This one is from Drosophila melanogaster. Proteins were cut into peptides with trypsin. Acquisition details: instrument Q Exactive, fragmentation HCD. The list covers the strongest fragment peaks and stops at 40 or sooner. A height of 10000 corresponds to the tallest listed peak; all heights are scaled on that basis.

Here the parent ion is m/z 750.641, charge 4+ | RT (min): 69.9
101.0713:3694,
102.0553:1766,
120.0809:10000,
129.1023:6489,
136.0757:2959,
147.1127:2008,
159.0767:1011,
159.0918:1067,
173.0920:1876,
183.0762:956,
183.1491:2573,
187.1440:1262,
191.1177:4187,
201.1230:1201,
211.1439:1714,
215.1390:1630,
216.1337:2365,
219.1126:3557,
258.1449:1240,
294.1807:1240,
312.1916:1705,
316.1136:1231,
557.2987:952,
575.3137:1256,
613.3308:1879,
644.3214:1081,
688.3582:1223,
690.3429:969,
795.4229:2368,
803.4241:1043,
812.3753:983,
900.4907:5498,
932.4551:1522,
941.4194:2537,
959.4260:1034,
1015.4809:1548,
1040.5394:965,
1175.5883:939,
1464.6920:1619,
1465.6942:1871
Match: EADLSKGEELQPLTLSLDKELDQTAQK [90%]
Modified residues: none
Calculated mass: 2998.5346 Da
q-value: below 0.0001
From protein: RNA cytidine acetyltransferase (l(1)G0020, Q9W3C1)
Precursor neutral mass: 2998.535 Da
Order taken from the database: E1-D3, L4-K6, G7-E9, L10-Q11, P12-L13, T14-L15, S16-L17, D18-E20, Q23-Q26
Annotation: 147.1127: y1 | 575.3137: y5 | 690.3429: y6 | 803.4241: y7 | 1175.5883: y10 | 688.3582: y12²⁺ | 795.4229: y14²⁺ | 900.4907: y16²⁺ | 316.1136: b3 | 644.3214: b6 | 959.4260: b9 | 129.1023: y1-H2O | 258.1449: y2-NH3 | 557.2987: y5-H2O | 183.0762: b2-H2O | 812.3753: b8-H2O | 941.4194: b9-H2O | 102.0553: a1 | 173.0920: a2 | 294.1807: int(PLT-H2O) | 312.1916: int(PLT) | 101.0713: imm(Q)